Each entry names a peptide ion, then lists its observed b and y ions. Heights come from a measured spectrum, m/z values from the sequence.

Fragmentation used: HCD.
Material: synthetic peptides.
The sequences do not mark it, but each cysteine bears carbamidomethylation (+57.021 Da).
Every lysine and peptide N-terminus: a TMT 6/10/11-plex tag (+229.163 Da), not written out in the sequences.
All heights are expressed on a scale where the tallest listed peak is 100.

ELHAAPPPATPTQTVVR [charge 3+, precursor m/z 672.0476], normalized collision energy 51
[
175.119		17 y1
274.187		4 y2
305.182		57 b3^2+
340.700		12 b4^2+
359.213		100 b1
373.256		3 y3
376.219		3 b5^2+
400.735		1 y7^2+
472.297		85 b2
474.303		6 y4
602.362		3 y5
609.356		26 b3
680.393		7 b4
703.410		3 y6
751.430		2 b5
800.462		9 y7
901.510		2 y8
972.547		3 y9
1069.600		5 y10
1166.653		1 y11
]

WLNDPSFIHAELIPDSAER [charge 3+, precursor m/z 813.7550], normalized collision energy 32
[
175.119		13 y1
416.250		5 b1
462.231		38 y4
529.334		5 b2
619.312		38 y11^2+
643.377		5 b3
670.353		36 b9^2+
674.310		74 y6
675.854		5 y12^2+
705.872		23 b10^2+
749.388		3 y13^2+
758.403		100 b4
770.393		56 b11^2+
787.394		28 y7
826.935		38 b12^2+
841.431		44 y15^2+
883.477		13 b13^2+
900.479		31 y8
942.488		18 b6
989.517		3 b15^2+
1012.508		5 y18^2+
1029.521		49 y9
1089.557		38 b7
1100.558		67 y10
1202.641		49 b8
1237.617		33 y11
1350.701		3 y12
]

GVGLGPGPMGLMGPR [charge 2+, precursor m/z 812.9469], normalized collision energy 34
[
175.119		10 y1
272.172		9 y2
287.192		51 b1
329.193		16 y3
386.260		71 b2
443.282		81 b3
460.234		12 y4
506.757		6 y10^2+
535.268		3 y11^2+
556.366		100 b4
573.318		4 y5
613.387		86 b5
630.339		13 y6
710.440		5 b6
761.380		3 y7
767.461		35 b7
858.432		14 y8
915.454		11 y9
1012.507		67 y10
1052.576		24 b10
1069.528		90 y11
1165.660		25 b11
1182.612		18 y12
1239.634		71 y13
1296.701		22 b12
1338.702		17 y14
1353.722		10 b13
]

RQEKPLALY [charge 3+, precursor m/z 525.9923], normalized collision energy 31
[
182.081		31 y1
193.639		2 b1^2+
295.165		15 y2
322.190		8 b3^2+
386.271		3 b1
500.819		23 b4^2+
549.345		3 b5^2+
576.339		5 y5
605.887		27 b6^2+
641.406		100 b7^2+
643.372		7 b3
697.948		37 b8^2+
933.597		4 y6
]

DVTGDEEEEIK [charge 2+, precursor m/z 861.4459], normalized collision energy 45
[
345.197		100 b1
376.276		31 y1
444.266		22 b2
489.360		12 y2
545.313		9 b3
602.335		5 b4
618.402		4 y3
717.362		24 b5
747.445		3 y4
846.404		7 b6
876.488		1 y5
975.447		6 b7
1005.530		2 y6
1104.489		4 b8
1233.532		2 b9
]

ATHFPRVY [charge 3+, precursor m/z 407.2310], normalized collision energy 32
[
182.081		3 y1
267.655		3 y4^2+
270.161		16 b3^2+
281.150		1 y2
301.207		12 b1
343.695		2 b4^2+
402.255		48 b2
437.251		4 y3
470.272		2 b6^2+
534.303		100 y4
539.314		41 b3
681.372		29 y5
686.382		1 b4
818.431		1 y6
]

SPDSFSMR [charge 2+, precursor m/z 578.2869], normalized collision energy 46
[
175.119		100 y1
306.159		14 y2
317.202		58 b1
393.191		9 y3
420.189		2 y7^2+
529.282		82 b3
540.260		7 y4
616.314		63 b4
627.292		86 y5
742.319		8 y6
763.382		14 b5
839.372		15 y7
850.414		8 b6
]

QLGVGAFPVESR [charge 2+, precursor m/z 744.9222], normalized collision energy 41
[
175.119		46 y1
262.151		91 y2
358.229		100 b1
391.194		7 y3
471.313		28 b2
490.262		3 y4
528.334		46 b3
587.315		29 y5
627.403		22 b4
684.424		54 b5
734.383		10 y6
755.461		68 b6
805.420		6 y7
862.442		23 y8
902.530		38 b7
961.510		7 y9
999.582		1 b8
1018.532		29 y10
1098.651		2 b9
1131.616		26 y11
1227.693		1 b10
]

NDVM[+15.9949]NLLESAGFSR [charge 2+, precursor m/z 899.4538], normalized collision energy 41
[
175.119		26 y1
262.151		7 y2
344.213		22 b1
409.219		3 y3
459.240		100 b2
466.241		8 y4
537.278		11 y5
558.308		26 b3
624.310		32 y6
705.344		4 b4
753.353		8 y7
819.387		8 b5
866.437		9 y8
932.471		4 b6
979.521		7 y9
1045.555		1 b7
1093.564		11 y10
]

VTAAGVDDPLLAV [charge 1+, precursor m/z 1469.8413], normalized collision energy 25
[
329.239		4 b1
430.286		2 b2
501.323		6 b3
512.344		2 y5
572.361		10 b4
629.382		5 b5
728.450		13 b6
843.477		29 b7
958.504		100 b8
969.525		1 y10
1040.562		1 y11
1055.557		3 b9
1141.610		2 y12
1168.641		15 b10
1281.725		31 b11
1352.762		30 b12
]

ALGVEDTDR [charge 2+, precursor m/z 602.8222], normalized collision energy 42
[
175.119		100 y1
290.146		6 y2
301.207		44 b1
391.194		63 y3
414.291		17 b2
471.313		39 b3
506.221		12 y4
570.381		27 b4
635.263		3 y5
699.424		13 b5
734.332		2 y6
791.353		11 y7
814.451		25 b6
904.437		9 y8
915.498		1 b7
1030.525		9 b8
]